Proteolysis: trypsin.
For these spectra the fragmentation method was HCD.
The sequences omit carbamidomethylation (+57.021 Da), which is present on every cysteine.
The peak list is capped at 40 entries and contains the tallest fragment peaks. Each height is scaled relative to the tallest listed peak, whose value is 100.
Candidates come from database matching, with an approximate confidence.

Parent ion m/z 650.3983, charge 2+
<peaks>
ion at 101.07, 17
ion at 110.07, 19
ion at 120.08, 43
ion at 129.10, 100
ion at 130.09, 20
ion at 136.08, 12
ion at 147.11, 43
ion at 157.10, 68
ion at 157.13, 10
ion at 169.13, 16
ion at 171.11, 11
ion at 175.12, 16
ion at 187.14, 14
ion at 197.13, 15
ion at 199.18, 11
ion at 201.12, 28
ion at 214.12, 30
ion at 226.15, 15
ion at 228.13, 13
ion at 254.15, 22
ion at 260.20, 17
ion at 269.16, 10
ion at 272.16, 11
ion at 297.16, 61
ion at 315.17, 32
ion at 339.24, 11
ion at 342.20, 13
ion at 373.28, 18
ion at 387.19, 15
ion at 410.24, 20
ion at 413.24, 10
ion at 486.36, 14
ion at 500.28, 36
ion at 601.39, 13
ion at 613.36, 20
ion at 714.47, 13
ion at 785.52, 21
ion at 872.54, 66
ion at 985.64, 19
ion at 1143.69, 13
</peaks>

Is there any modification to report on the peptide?
Yes. Reportable: carbamylation on the N-terminus.

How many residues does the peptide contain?
The peptide is 12 residues long.

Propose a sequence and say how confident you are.
* (carb)-LGTLSALDILIK: firm, 99%

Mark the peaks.
129.10 [a1], 130.09 [y1-NH3], 147.11 [y1], 157.10 [b1], 201.12 [int LS], 214.12 [b2], 254.15 [int GTL-H2O], 260.20 [y2], 272.16 [int GTL], 297.16 [b3-H2O], 315.17 [b3], 342.20 [int LDI], 373.28 [y3], 387.19 [int SALD], 410.24 [b4-H2O], 413.24 [int ALDI], 486.36 [y4], 601.39 [y5], 714.47 [y6], 785.52 [y7], 872.54 [y8], 985.64 [y9], 1143.69 [y11]

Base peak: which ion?
The signal at m/z 129.10 corresponds to a1, namely the first residue (L), charge 1+, minus CO.

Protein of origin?
Cullin-associated NEDD8-dissociated protein 1 (CAND1, Q86VP6), residues 668 to 679.